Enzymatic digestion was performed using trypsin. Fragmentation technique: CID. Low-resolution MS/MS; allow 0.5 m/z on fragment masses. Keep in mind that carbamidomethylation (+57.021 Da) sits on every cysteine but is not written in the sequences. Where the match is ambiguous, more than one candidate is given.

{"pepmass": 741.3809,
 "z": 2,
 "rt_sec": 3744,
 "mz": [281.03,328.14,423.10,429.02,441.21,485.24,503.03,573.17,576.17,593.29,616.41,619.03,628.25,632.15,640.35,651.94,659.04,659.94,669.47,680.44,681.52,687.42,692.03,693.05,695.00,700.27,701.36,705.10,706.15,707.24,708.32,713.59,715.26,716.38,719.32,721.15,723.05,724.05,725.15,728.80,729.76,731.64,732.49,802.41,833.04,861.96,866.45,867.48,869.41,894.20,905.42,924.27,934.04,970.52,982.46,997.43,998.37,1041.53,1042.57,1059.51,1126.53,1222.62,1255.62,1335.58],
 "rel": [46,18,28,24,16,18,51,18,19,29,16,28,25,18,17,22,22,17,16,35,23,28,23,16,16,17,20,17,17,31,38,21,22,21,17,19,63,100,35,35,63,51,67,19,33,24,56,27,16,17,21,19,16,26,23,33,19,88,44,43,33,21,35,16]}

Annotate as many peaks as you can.
328.14 → a3+
485.24 → b4+
593.29 → y5+
616.41 → b5+
628.25 → y11++
680.44 → y6+
732.49 → precursor-H2O++
802.41 → b7+
866.45 → y8+
867.48 → y8+ isotope
997.43 → y9+
998.37 → y9+ isotope
1041.53 → b10-H2O+
1042.57 → b10-H2O+ isotope
1059.51 → b10+
1126.53 → y10+
1222.62 → b11+
1255.62 → y11+
1335.58 → b12+

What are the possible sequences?
1. LLEEMEGSGLYLK - 99%